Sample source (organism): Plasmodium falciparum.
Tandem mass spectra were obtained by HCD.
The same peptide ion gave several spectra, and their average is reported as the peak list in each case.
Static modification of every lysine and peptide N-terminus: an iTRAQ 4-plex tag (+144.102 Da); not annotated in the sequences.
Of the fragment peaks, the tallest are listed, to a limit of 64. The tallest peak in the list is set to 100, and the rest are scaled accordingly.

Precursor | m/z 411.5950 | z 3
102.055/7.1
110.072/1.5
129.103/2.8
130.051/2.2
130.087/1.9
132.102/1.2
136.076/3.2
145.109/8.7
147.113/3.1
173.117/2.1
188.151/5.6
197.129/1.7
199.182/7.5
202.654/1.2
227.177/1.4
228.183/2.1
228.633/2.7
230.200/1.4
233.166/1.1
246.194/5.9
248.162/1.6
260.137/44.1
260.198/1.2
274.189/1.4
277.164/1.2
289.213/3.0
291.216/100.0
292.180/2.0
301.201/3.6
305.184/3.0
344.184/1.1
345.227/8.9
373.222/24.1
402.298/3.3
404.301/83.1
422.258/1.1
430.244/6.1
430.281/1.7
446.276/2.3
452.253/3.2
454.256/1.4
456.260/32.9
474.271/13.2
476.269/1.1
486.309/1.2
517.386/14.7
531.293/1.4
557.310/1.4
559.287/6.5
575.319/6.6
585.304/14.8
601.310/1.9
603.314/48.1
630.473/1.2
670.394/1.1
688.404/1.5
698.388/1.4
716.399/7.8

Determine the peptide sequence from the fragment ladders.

Neutral mass 1231.763 Da (precursor m/z 411.5950, 3+).

y series, read from the C-terminus, starting from water plus a proton (19.018):
y1 291.216: +272.198 = K(+144.10)
y2 404.301: +113.085 = L/I
y3 517.386: +113.085 = L/I
y4 630.473: +113.087 = L/I
Remainder from the last y ion to MH+: 602.30 = a stretch of undetermined residues

With a proton (1.007) as the starting point, the b ladder from the N-terminus reads:
b1 260.137: +259.130 = D with the terminal +144.10
b2 373.222: +113.085 = L/I
b3 474.271: +101.049 = T
b4 603.314: +129.043 = E
b5 716.399: +113.085 = L/I
From the last b ion to the whole peptide (MH+, less water): 498.36 = a stretch of undetermined residues

Matched to DITELLLK, 1231.763 Da calc. The masses do not tell L from I, so that choice is not read from the ladders.

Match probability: 99%
Fragment assignments:
- y1, 291.22
- y2, 404.30
- b4, 603.31
- b1, 260.14
- b3-18, 456.26
- b2, 373.22
- b4-18, 585.30
- y3, 517.39
- b3, 474.27
- a2, 345.23
- cleaved tag, 145.11
- b5, 716.40
- internal-LL-28, 199.18
- E immonium, 102.06
- a4, 575.32
- a3, 446.28
- a5, 688.40
- y1-17, 274.19
- b5-18, 698.39
- internal-LL, 227.18
- y4, 630.47
- y2^2, 202.65
- internal-ITE, 344.18